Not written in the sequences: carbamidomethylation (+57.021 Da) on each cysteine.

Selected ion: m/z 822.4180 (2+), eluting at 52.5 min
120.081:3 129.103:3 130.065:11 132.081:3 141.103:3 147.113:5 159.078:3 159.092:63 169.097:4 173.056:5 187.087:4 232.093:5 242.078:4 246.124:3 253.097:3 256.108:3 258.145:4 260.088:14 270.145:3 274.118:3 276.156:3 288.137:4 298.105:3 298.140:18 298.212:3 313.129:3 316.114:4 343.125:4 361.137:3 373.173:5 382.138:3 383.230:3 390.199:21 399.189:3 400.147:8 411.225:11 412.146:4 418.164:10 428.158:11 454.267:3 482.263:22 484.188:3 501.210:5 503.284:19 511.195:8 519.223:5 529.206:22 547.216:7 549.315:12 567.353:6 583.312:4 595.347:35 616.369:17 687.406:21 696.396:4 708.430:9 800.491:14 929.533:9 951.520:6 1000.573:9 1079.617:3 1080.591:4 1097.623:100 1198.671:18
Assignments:
- y10, 1097.623
- immonium W, 159.092
- internal PAEIAL, 595.347
- b5-H2O, 529.206
- internal PAEIA, 482.263
- y3, 390.199
- y6, 687.406
- y4, 503.284
- y11, 1198.671
- internal PAE, 298.140
- y5, 616.369
- b3, 260.088
- y7, 800.491
- y10^2, 549.315
- b4-H2O, 428.158
- internal PAEI, 411.225
- y9, 1000.573
- y8, 929.533
- b5, 547.216
- y3-NH3, 373.173
- a5, 519.223
- y1, 147.113
- a3, 232.093
- b2, 173.056
- internal PA, 169.097
- internal WT, 288.137
- y10-NH3, 1080.591
- b3-H2O, 242.078
- y2-H2O, 258.145
- y10-H2O, 1079.617
- internal PA-CO, 141.103
- y2, 276.156
- internal IAL, 298.212
- internal SW, 274.118
- y1-H2O, 129.103
- internal SW-H2O, 256.108
- internal TPA, 270.145
- internal TPAE, 399.189
- internal SW-CO, 246.124
ID: DGSWTPAEIALINEK 99%
Mods: none; Calculated monoisotopic mass: 1642.8203 Da; Precursor error: +0.7 ppm; Backbone bonds with an ion: 13 of 14; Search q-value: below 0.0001; Protein's organism: Gibberella zeae

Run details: Organism: Fusarium graminearum. Conditions of this sample: extract: stress granule-enriched fraction. The protease here was trypsin. Acquisition instrument: Q Exactive.